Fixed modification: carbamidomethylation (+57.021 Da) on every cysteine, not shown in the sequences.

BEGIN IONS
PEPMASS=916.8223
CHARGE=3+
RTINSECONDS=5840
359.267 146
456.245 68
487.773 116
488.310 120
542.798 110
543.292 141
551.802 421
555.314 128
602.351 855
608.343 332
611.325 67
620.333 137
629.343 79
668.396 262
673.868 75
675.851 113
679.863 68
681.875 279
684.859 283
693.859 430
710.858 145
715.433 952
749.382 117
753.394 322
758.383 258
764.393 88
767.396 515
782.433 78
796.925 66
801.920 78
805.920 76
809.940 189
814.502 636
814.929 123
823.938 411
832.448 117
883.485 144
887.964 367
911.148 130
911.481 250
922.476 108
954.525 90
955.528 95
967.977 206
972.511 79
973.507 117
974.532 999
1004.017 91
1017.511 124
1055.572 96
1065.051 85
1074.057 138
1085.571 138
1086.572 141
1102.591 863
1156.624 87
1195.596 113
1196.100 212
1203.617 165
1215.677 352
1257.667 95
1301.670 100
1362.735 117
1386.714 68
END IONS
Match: IKTPDIGGTATTTQFIECVLNEIVK, 99%
PTMs: only the fixed ones
Chemical formula: C121H202N30O40S
Calculated mass: 2747.4415 Da
Explained intensity: 60%
Bonds covered: 16 of 24
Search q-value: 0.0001
Neutral mass: 2747.445 Da
Order taken from the database: I1-T3, P4-D5, Q14-E17, I23-V24
Peak assignments: {"359.267": "y3", "456.245": "internal VLNE", "487.773": "y8++", "488.310": "y4", "543.292": "y9-H2O++", "555.314": "b5", "602.351": "y5", "620.333": "b13-H2O++", "629.343": "b13++", "668.396": "b6", "684.859": "b14-NH3++", "715.433": "y6", "758.383": "b15-NH3++", "782.433": "b8", "796.925": "y13++", "814.502": "y7", "814.929": "b16-NH3++", "883.485": "b9", "887.964": "b17++", "911.148": "p-NH3+++", "911.481": "p-NH3+++ iso1", "954.525": "b10", "955.528": "b10 iso1", "967.977": "b18++", "974.532": "y8", "1004.017": "y18-NH3++", "1017.511": "b19++", "1055.572": "b11", "1065.051": "b20-H2O++", "1074.057": "b20++", "1085.571": "y9-H2O", "1086.572": "y9-H2O iso1", "1156.624": "b12", "1195.596": "b22++", "1196.100": "b22++ iso1", "1203.617": "y22++", "1257.667": "b13", "1301.670": "b24++"}

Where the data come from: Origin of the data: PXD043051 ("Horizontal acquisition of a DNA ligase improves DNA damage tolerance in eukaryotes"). The sample is from Adineta vaga. Sample conditions: material: whole animal soluble protein extract. Proteins were digested with trypsin. Instrument used: timsTOF Pro.